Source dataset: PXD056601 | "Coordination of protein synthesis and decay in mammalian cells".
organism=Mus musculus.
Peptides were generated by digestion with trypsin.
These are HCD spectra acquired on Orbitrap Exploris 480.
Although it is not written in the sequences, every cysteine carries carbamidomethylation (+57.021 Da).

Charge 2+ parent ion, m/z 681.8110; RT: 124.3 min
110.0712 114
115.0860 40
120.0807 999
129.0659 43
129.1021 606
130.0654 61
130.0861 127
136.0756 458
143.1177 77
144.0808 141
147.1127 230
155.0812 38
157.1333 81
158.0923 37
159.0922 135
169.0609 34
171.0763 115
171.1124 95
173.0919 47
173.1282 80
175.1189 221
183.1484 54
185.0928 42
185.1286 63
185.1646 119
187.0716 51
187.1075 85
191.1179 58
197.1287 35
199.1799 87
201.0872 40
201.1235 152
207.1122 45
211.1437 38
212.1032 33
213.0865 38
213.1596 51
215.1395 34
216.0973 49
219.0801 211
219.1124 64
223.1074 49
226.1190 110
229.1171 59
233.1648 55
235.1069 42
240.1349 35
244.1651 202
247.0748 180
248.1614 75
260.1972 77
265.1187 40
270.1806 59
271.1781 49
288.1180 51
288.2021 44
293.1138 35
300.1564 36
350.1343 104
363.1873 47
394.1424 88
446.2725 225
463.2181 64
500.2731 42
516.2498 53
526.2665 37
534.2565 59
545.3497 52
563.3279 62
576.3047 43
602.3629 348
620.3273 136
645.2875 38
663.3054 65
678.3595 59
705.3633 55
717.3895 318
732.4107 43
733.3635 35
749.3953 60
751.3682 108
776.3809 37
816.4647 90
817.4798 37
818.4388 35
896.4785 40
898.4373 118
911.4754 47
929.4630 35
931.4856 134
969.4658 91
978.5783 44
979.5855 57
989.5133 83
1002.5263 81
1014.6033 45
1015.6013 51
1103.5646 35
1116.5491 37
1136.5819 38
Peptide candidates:
- DMFAFMGSLDTK 90%
PTMs: none
Chemical formula: C60H91N13O19S2
Matched intensity: 32%
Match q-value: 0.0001
Source protein: BRISC and BRCA1-A complex member 1 (Babam1, Q3UI43)
Species: Mus musculus
Precursor neutral mass: 1361.607 Da
Stretches of unproven order: D1-M2, G7-L9
Peak annotations: 120.0807 (immonium F), 129.1021 (y1-18), 130.0861 (y1-17), 147.1127 (y1), 219.0801 (a2), 247.0748 (b2), 248.1614 (y2), 363.1873 (y3), 394.1424 (b3), 620.3273 (y6), 733.3635 (y7-18), 751.3682 (y7), 898.4373 (y8), 969.4658 (y9), 1116.5491 (y10)